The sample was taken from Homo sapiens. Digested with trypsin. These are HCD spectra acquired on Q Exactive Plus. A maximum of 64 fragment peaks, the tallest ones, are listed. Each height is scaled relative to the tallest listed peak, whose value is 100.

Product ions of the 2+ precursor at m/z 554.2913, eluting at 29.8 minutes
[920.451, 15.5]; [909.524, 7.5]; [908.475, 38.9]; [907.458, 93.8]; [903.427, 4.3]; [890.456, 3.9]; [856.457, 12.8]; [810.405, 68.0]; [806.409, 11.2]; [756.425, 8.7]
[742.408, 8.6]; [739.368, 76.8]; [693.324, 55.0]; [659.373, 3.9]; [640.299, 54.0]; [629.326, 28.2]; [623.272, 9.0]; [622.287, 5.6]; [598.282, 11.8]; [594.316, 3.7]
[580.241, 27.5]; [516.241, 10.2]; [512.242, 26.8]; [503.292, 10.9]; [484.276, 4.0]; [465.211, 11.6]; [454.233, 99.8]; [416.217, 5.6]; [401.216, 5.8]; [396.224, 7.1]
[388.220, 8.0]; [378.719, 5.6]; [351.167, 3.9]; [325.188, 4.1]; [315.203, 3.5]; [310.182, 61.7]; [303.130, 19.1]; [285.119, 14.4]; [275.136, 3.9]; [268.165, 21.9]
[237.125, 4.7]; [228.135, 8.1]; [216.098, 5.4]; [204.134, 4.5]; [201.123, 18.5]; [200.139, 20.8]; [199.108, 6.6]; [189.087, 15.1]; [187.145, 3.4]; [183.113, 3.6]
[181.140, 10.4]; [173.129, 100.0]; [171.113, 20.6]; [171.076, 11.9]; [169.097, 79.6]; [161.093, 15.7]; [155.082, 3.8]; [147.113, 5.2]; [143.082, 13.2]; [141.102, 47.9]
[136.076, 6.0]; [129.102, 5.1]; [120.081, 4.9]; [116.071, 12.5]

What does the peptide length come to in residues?
10 amino acid residues.

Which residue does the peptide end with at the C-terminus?
Arginine (R).

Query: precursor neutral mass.
The neutral mass is 1106.568 Da, from (m/z − 1.00728) × 2.

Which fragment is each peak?
141.102 PA-CO internal, 169.097 PA internal, 171.113 AV internal, 173.129 a2, 181.140 y1, 183.113 b2-H2O, 200.139 VQ-CO internal, 201.123 b2, 216.098 QS internal, 228.135 VQ internal, 268.165 PAV internal, 310.182 y2, 396.224 PAVQ internal, 454.233 y8 2+, 512.242 y4, 598.282 PAVQSD internal, 622.287 y5-H2O, 623.272 y5-NH3, 640.299 y5, 739.368 y6, 810.405 y7, 907.458 y8

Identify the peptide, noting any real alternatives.
SLPAVQSDER[Label:13C(6)] (confidence 99%)